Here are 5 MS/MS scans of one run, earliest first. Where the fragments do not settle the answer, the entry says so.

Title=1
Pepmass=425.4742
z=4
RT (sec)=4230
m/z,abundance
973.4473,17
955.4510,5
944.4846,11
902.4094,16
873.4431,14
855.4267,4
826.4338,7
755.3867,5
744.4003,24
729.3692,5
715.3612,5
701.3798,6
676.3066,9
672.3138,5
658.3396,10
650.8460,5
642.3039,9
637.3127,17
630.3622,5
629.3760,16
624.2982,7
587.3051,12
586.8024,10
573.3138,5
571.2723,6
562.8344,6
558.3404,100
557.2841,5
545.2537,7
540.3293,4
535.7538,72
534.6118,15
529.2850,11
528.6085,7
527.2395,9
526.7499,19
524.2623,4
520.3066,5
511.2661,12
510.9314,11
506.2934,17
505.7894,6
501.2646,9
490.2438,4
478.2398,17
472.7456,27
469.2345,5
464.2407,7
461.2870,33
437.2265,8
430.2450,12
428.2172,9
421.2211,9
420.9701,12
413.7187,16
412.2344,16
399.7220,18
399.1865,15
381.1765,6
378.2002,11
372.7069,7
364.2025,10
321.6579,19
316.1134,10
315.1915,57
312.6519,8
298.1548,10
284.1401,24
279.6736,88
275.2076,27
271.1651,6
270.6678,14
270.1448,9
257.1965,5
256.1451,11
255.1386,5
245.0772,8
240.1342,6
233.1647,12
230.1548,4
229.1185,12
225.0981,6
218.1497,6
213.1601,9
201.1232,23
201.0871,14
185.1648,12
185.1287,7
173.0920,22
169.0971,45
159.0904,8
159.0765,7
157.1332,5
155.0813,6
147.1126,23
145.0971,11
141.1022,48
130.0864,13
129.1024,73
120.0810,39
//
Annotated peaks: 129.1024 -> y_1-H2O, 130.0864 -> y_1-NH3, 141.1022 -> a_2, 145.0971 -> AT-CO internal, 147.1126 -> y_1, 155.0813 -> AT-H2O internal, 157.1332 -> LA-CO internal, 159.0904 -> imm W, 169.0971 -> b_2, 173.0920 -> AT internal, 185.1287 -> LA internal, 201.0871 -> AE internal, 201.1232 -> DL-CO internal, 229.1185 -> DL internal, 245.0772 -> ED internal, 255.1386 -> b_5-H2O^2, 256.1451 -> PW-CO internal, 257.1965 -> y_2-H2O, 270.1448 -> b_3, 275.2076 -> y_2, 279.6736 -> y_4^2, 284.1401 -> PW internal, 312.6519 -> b_6-H2O^2, 315.1915 -> y_5^2, 316.1134 -> AED internal, 321.6579 -> b_6^2, 372.7069 -> y_6^2, 378.2002 -> b_7^2, 381.1765 -> b_4-H2O, 399.1865 -> b_4, 412.2344 -> PWK internal, 413.7187 -> b_8^2, 420.9701 -> prec-H2O^4, 421.2211 -> prec-H2O^4 isotope, 428.2172 -> y_7-H2O^2, 437.2265 -> y_7^2, 461.2870 -> y_3, 469.2345 -> b_9-H2O^2, 472.7456 -> y_8^2, 478.2398 -> b_9^2, 510.9314 -> y_13^3, 511.2661 -> y_13^3 isotope, 526.7499 -> b_10-H2O^2, 527.2395 -> b_10-NH3^2, 529.2850 -> y_9^2, 534.6118 -> y_14^3, 535.7538 -> b_10^2, 540.3293 -> y_4-H2O, 558.3404 -> y_4, 571.2723 -> b_11^2, 586.8024 -> y_10^2, 587.3051 -> y_10^2 isotope, 624.2982 -> b_6-H2O, 629.3760 -> y_5, 642.3039 -> b_6, 650.8460 -> y_11^2, 744.4003 -> y_6, 755.3867 -> b_7, 826.4338 -> b_8, 873.4431 -> y_7, 944.4846 -> y_8
Likeliest peptide: PATEKDLAEDAPWKK
Reliability: 99%
Cleavages seen: 14 of 14 | Observed mass: 1697.868 Da

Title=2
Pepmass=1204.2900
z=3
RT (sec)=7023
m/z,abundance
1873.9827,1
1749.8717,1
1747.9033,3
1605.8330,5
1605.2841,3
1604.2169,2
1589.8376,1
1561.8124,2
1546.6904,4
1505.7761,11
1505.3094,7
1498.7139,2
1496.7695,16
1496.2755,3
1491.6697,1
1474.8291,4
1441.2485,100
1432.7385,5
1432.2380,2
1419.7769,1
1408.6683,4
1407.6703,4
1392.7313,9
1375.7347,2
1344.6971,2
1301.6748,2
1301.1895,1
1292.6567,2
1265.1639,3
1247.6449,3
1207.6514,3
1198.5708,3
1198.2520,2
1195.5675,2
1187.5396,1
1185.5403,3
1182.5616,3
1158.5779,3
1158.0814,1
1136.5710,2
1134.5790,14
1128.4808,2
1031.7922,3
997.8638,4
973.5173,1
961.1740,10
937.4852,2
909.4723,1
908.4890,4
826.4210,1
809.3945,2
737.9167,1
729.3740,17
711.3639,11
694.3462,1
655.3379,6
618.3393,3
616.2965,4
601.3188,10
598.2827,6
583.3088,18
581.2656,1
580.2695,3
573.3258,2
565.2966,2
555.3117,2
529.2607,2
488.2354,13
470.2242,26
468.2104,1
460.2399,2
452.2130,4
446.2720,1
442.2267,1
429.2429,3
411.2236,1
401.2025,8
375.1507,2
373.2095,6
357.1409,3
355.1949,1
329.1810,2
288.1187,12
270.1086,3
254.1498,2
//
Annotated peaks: 254.1498 -> GPV internal, 270.1086 -> b_3-H2O, 288.1187 -> b_3, 329.1810 -> SIQ internal, 355.1949 -> y_4-NH3, 373.2095 -> a_4, 401.2025 -> b_4, 429.2429 -> y_5, 442.2267 -> QVDV internal, 460.2399 -> a_5, 468.2104 -> PPSAD internal, 470.2242 -> b_5-H2O, 488.2354 -> b_5, 573.3258 -> a_6, 583.3088 -> b_6-H2O, 601.3188 -> b_6, 655.3379 -> y_7, 711.3639 -> b_7-H2O, 729.3740 -> b_7, 737.9167 -> y_15^2, 809.3945 -> b_8-NH3, 826.4210 -> b_8, 908.4890 -> y_10, 1134.5790 -> y_12, 1207.6514 -> y_24^2, 1247.6449 -> y_13, 1265.1639 -> y_25^2, 1292.6567 -> b_13-NH3, 1375.7347 -> y_14, 1392.7313 -> y_28^2, 1432.2380 -> y_29-H2O^2, 1432.7385 -> y_29-NH3^2, 1441.2485 -> y_29^2, 1474.8291 -> y_15, 1496.2755 -> y_30-H2O^2, 1496.7695 -> y_30-NH3^2, 1505.3094 -> y_30^2, 1561.8124 -> y_31^2, 1589.8376 -> y_16, 1873.9827 -> y_19
Likeliest peptide: ATDLSIQPPSADLEVQAGQVDVKLPEGPVPEGAGPK at M+1
Reliability: 85%
Not ruled out: something else (prob. 15%)
Cleavages seen: 17 of 35 | Observed mass: 3609.848 Da (M+1 peak)

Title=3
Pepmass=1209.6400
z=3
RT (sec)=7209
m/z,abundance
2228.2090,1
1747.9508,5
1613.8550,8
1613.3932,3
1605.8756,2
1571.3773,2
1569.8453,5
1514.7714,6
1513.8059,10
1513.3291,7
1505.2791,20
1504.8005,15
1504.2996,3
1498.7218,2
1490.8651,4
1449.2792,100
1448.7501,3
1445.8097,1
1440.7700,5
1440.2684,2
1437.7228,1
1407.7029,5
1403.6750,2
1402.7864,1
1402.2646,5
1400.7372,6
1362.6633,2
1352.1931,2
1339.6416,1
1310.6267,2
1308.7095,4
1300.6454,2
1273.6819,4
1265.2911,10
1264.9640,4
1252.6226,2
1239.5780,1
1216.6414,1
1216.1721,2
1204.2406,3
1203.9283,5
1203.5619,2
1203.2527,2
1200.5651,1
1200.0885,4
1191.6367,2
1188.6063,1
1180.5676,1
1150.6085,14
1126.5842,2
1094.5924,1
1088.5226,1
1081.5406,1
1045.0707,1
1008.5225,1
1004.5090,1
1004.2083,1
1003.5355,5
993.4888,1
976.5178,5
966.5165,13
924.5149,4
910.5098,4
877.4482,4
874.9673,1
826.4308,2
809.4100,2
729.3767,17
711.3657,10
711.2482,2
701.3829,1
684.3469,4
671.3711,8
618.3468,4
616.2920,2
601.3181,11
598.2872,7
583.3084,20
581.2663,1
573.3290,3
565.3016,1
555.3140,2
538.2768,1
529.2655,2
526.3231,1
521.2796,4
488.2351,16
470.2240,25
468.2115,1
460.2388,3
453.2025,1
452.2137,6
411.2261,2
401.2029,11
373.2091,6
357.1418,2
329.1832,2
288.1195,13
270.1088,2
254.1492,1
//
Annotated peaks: 254.1492 -> GPV internal, 270.1088 -> b_3-H2O, 288.1195 -> b_3, 329.1832 -> SIQ internal, 373.2091 -> a_4, 401.2029 -> b_4, 460.2388 -> a_5, 468.2115 -> PPSAD internal, 470.2240 -> b_5-H2O, 488.2351 -> b_5, 583.3084 -> b_6-H2O, 601.3181 -> b_6, 671.3711 -> y_7, 701.3829 -> a_7, 711.3657 -> b_7-H2O, 729.3767 -> b_7, 809.4100 -> b_8-NH3, 826.4308 -> b_8, 924.5149 -> y_10, 993.4888 -> b_10-NH3, 1045.0707 -> y_21^2, 1081.5406 -> b_11, 1094.5924 -> y_22^2, 1150.6085 -> y_12, 1308.7095 -> y_26^2, 1352.1931 -> y_27^2, 1400.7372 -> y_28^2, 1440.2684 -> y_29-H2O^2, 1440.7700 -> y_29-NH3^2, 1449.2792 -> y_29^2, 1490.8651 -> y_15, 1504.2996 -> y_30-H2O^2, 1504.8005 -> y_30-NH3^2, 1569.8453 -> y_31^2, 1605.8756 -> y_16
Likeliest peptide: ATDLSIQPPSADLEVQAGQVDVKLPEGPVPEGAGLK at M+1
Reliability: 90%
Cleavages seen: 16 of 35 | Observed mass: 3625.898 Da (M+1 peak)

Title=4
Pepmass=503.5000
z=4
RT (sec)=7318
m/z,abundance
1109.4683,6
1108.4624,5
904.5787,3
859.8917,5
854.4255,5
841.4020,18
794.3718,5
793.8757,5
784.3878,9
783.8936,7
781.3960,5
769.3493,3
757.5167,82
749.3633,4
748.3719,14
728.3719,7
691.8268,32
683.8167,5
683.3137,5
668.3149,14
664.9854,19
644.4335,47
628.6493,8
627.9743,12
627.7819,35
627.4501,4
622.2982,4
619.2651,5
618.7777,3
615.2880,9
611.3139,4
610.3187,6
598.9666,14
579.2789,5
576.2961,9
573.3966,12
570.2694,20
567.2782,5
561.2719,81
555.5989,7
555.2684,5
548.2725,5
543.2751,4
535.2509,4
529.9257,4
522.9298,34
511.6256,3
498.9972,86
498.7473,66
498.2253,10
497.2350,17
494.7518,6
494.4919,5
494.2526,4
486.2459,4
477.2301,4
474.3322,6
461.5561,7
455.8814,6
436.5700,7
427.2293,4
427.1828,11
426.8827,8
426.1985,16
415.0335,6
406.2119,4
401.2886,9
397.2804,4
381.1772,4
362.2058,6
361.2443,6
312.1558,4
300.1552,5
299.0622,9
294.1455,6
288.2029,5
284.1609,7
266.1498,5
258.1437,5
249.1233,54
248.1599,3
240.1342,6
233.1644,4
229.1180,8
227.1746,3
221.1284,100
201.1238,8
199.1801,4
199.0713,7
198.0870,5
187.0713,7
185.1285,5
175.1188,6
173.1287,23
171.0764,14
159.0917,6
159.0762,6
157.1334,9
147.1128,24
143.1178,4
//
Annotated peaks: 147.1128 -> y_1, 157.1334 -> AL-CO internal, 159.0762 -> DA-CO internal, 159.0917 -> imm W, 173.1287 -> SI-CO internal, 185.1285 -> AL internal, 187.0713 -> DA internal, 198.0870 -> b_2-H2O, 199.0713 -> b_2-NH3, 201.1238 -> SI internal, 229.1180 -> ID internal, 258.1437 -> y_2-NH3, 300.1552 -> IDA internal, 312.1558 -> b_3-NH3, 406.2119 -> y_3, 426.1985 -> b_4-H2O, 427.1828 -> b_4-NH3, 427.2293 -> b_8-H2O^2, 461.5561 -> y_10^3, 477.2301 -> y_7^2, 497.2350 -> b_5-H2O, 498.7473 -> prec-H2O^4, 498.9972 -> prec-NH3^4, 522.9298 -> y_12^3, 535.2509 -> y_4, 561.2719 -> y_13^3, 570.2694 -> y_8^2, 579.2789 -> b_14^3, 598.9666 -> y_14^3, 610.3187 -> b_6-H2O, 618.7777 -> y_9-H2O^2, 619.2651 -> y_9-NH3^2, 627.7819 -> y_9^2, 627.9743 -> y_15^3, 683.3137 -> y_10-NH3^2, 683.8167 -> y_10-NH3^2 isotope, 691.8268 -> y_10^2, 748.3719 -> y_11^2, 783.8936 -> y_12^2, 794.3718 -> b_13-NH3^2, 841.4020 -> y_13^2, 854.4255 -> b_8-NH3, 859.8917 -> b_14-NH3^2
Likeliest peptide: QSIDALKDWFRDEMQK at M+1
Reliability: 90%
Cleavages seen: 13 of 15 | Observed mass: 2009.971 Da (M+1 peak)

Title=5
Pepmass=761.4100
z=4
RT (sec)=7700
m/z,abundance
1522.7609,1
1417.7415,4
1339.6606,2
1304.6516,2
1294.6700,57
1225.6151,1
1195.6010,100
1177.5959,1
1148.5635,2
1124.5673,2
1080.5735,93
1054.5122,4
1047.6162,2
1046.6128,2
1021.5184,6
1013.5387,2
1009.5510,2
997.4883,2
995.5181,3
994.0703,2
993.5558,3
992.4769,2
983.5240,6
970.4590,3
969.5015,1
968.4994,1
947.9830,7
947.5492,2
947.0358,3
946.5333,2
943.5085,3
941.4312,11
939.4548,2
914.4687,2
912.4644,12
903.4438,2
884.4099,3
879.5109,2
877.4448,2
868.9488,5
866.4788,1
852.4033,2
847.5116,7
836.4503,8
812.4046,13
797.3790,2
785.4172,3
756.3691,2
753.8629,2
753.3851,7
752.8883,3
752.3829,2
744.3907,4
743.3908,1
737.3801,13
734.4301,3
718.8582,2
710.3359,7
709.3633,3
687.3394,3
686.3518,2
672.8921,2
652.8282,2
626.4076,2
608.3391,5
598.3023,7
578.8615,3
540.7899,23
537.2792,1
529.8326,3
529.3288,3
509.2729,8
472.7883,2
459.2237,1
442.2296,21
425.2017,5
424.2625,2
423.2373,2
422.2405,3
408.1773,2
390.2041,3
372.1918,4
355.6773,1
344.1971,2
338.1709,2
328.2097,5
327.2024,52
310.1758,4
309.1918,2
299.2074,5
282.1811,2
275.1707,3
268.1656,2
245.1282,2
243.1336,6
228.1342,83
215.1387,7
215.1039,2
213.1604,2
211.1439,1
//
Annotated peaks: 213.1604 -> LV internal, 215.1039 -> VD internal, 228.1342 -> NL internal, 245.1282 -> PF internal, 275.1707 -> y_3, 327.2024 -> NLV internal, 344.1971 -> PFV internal, 422.2405 -> y_4, 442.2296 -> NLVD internal, 459.2237 -> ESNK internal, 509.2729 -> y_5, 540.7899 -> y_10^2, 598.3023 -> y_11^2, 608.3391 -> y_6, 737.3801 -> y_7, 752.3829 -> y_20^3, 752.8883 -> y_14-NH3^2, 753.3851 -> y_14-NH3^2 isotope, 836.4503 -> y_8, 943.5085 -> y_25^3, 946.5333 -> y_17^2, 947.0358 -> y_17^2 isotope, 983.5240 -> y_9, 1080.5735 -> y_10, 1177.5959 -> y_11-H2O, 1195.6010 -> y_11, 1294.6700 -> y_12
Likeliest peptide: NVKQIFGFESNKKNLVDPFVEVSFAGK at M+1
Reliability: 80%
Not ruled out: something else (prob. 20%)
Observed mass: 3041.611 Da (M+1 peak)

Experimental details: Origin (species): Homo sapiens. Experimental condition: material: glioblastoma cell line cells. Fragmentation technique: HCD.